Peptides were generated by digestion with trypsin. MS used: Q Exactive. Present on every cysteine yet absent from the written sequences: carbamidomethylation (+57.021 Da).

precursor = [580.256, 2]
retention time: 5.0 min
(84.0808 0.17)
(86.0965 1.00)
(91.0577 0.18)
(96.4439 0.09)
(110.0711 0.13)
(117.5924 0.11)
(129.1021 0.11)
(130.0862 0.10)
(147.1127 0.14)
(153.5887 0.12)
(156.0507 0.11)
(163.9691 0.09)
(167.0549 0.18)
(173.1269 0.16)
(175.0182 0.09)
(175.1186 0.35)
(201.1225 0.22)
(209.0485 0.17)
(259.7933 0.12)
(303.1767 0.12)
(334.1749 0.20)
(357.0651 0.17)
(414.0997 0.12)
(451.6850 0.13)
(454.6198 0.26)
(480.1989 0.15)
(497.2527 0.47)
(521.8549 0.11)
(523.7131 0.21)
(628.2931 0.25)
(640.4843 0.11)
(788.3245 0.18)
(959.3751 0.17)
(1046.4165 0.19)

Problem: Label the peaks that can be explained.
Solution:
175.1186: y1 +R
303.1767: y2 +Q
497.2527: y4 +GH
628.2931: y5 +M
788.3245: y6 +C
451.6850: y7(2+) +N
959.3751: y8 +G
480.1989: y8(2+)
1046.4165: y9 +S
523.7131: y9(2+)
201.1225: b2 +IS
173.1269: a2
86.0965: imm(L/I)
110.0711: imm(H)

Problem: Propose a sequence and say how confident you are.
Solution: ISGNCMGHQR
Confidence in the match: confident

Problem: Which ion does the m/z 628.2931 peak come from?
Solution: m/z 628.2931 corresponds to y5, i.e. the last 5 residues (MGHQR), charge 1+.

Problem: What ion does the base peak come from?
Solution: The annotation at m/z 86.0965 is imm(L/I), which stands for the immonium ion of leucine or isoleucine.

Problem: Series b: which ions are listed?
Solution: b2.